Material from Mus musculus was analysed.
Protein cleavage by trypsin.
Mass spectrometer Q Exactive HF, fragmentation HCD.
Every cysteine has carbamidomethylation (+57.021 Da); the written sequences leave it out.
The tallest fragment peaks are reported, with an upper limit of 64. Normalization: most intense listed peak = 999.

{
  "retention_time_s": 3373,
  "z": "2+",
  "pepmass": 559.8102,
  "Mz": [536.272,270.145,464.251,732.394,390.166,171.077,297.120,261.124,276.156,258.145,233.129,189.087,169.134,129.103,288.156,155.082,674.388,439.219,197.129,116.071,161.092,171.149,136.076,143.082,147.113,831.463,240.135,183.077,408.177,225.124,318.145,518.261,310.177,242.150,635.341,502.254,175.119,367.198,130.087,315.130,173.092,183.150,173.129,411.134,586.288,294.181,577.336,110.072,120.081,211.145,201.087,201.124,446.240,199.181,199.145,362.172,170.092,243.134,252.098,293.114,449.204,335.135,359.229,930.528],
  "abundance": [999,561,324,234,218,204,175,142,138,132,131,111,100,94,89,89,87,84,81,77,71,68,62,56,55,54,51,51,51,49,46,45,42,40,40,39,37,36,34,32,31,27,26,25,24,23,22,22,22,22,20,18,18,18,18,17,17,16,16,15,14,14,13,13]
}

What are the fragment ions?
147.113 (y1 +K) | 276.156 (y2 +E) | 439.219 (y3 +Y) | 536.272 (y4 +P) | 635.341 (y5 +V) | 732.394 (y6 +P) | 831.463 (y7 +V) | 930.528 (y8 +V) | 189.087 (b2 +ST) | 288.156 (b3 +V) | 129.103 (y1-H2O) | 130.087 (y1-NH3) | 258.145 (y2-H2O) | 518.261 (y4-H2O) | 171.077 (b2-H2O) | 270.145 (b3-H2O) | 161.092 (a2) | 169.134 (int. VP-CO) | 171.149 (int. VV-CO) | 173.129 (int. TV-CO) | 197.129 (int. VP) | 199.145 (int. VV) | 201.124 (int. TV) | 233.129 (int. PY-CO) | 261.124 (int. PY) | 293.114 (int. YE) | 294.181 (int. PVP) | 390.166 (int. PYE) | 586.288 (int. PVPYE) | 136.076 (immonium Y)

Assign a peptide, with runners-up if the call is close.
STVVPVPYEK
Estimated probability: 99%
Apparently also in the isolation window: EANMPLPGYK [z=2] - 201.087 (b2) | 310.177 (y2) | 315.130 (b3) | 367.198 (y3) | 464.251 (y4) | 577.336 (y5) | 674.388 (y6)